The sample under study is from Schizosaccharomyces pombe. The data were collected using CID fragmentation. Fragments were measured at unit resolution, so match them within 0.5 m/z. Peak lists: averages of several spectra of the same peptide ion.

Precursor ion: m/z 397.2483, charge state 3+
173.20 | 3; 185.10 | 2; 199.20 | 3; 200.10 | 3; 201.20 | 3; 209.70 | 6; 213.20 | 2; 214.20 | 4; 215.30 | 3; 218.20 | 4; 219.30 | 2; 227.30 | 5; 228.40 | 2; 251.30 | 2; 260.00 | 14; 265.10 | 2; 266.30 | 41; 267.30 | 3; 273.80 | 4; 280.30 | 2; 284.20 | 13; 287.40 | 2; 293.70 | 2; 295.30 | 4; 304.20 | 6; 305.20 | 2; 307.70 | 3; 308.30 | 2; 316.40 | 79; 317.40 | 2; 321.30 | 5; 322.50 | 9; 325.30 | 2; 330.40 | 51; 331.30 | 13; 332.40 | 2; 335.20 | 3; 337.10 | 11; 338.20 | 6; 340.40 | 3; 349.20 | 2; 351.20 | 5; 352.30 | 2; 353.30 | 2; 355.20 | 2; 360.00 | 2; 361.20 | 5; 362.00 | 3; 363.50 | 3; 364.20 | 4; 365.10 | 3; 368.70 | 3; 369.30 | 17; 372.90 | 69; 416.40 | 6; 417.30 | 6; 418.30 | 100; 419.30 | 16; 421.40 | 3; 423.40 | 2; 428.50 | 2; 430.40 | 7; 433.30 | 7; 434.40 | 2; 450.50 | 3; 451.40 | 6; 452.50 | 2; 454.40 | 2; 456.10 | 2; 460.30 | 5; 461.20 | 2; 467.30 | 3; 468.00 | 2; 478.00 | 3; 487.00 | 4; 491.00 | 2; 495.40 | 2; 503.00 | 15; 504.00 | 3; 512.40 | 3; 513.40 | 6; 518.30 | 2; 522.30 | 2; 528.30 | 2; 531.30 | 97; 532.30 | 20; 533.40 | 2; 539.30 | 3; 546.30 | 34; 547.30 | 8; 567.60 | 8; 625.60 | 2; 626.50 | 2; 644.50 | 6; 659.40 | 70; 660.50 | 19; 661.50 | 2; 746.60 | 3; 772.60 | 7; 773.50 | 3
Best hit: FRELLISLAK
Confidence in the match: almost certain
Monoisotopic mass: 1188.7230 Da; Share of listed intensity explained: 53%; Bond coverage: 7 of 9; From protein: Clathrin light chain (clc1, Q9USP6); Order not shown by the fragments: F1-R2, A9-K10
Explained peaks: 418.30 (y4); 531.30 (y5); 659.40 (b5); 330.40 (b5++); 266.30 (y5++); 546.30 (b4); 532.30 (y5 13C); 660.50 (b5 13C); 419.30 (y4 13C); 331.30 (y3); 322.50 (y6++); 547.30 (b4 13C); 433.30 (b3); 304.20 (b2); 644.50 (y6); 218.20 (y2); 434.40 (b3 13C)